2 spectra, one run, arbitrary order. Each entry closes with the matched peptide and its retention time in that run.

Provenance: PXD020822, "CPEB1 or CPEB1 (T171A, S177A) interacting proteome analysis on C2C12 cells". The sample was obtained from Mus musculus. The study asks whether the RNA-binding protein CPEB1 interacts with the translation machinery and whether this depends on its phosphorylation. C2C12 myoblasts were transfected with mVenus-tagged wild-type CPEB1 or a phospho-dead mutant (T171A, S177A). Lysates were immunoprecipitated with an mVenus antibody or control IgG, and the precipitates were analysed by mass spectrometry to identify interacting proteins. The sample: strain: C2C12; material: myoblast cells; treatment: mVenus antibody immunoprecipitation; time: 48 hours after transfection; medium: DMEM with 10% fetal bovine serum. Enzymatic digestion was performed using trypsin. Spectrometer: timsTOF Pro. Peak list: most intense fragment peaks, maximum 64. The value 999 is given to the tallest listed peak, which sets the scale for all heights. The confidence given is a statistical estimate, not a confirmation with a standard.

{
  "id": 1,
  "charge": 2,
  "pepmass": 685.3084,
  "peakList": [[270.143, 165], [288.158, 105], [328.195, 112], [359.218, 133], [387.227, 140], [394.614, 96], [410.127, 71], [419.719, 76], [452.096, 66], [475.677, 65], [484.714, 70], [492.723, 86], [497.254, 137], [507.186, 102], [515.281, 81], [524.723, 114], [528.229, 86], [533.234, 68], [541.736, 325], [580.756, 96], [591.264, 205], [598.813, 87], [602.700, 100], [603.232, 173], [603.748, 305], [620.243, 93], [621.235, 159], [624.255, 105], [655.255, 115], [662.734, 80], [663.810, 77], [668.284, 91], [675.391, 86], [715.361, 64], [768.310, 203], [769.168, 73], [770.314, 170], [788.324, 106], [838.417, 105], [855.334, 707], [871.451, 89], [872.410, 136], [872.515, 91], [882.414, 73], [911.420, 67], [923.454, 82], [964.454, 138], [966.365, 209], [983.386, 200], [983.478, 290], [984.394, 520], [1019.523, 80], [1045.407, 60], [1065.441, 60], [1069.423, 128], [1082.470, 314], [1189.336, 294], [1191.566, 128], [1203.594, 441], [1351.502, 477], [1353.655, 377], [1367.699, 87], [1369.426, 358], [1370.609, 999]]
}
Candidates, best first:
1. TSVVQSFNRGDC[+57.0215] - very high, 99%
Peak labels:
- 270.143: b3-H2O
- 288.158: b3
- 387.227: b4
- 515.281: b5
- 533.234: y9-NH3(2+)
- 541.736: y9(2+)
- 591.264: y10(2+)
- 603.232: y5-H2O
- 621.235: y5
- 768.310: y6
- 855.334: y7
- 966.365: y8-NH3
- 983.386: y8
- 1019.523: b9
- 1065.441: y9-NH3
- 1082.470: y9
- 1191.566: b11
Eluted at 11.9 min

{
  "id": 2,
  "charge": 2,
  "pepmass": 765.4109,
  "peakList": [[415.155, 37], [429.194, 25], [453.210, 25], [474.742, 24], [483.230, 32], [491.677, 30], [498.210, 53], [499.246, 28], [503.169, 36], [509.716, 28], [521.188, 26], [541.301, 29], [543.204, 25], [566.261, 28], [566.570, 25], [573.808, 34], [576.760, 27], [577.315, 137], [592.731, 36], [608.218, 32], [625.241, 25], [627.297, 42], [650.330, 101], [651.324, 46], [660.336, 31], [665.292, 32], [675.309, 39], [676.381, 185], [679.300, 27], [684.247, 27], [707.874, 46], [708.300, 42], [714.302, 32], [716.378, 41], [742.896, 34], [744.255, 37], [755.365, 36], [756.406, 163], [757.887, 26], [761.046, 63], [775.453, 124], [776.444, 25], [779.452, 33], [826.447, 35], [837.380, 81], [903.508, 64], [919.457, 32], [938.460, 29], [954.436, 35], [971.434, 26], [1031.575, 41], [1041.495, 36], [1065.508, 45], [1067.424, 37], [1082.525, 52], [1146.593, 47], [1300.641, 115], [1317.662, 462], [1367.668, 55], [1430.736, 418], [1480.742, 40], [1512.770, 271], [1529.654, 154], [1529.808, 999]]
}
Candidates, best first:
1. VLNGN[+0.9840]QQVVETSLK - high, 85%
2. VLN[+0.9840]GNQQVVETSLK - very low, 10%
Same sequence; the site is what is uncertain.
Peak labels (best match):
- 415.155: int. NGN[+0.9840]Q
- 499.246: b5
- 573.808: y10(2+)
- 577.315: y5
- 627.297: b6
- 650.330: y12-H2O(2+)
- 676.381: y6
- 755.365: b7
- 756.406: parent-H2O(2+)
- 775.453: y7
- 903.508: y8
- 1031.575: y9
- 1065.508: b10-NH3
- 1082.525: b10
- 1146.593: y10
- 1300.641: y12-NH3
- 1317.662: y12
- 1430.736: y13
- 1529.808: parent
Eluted at 12.4 min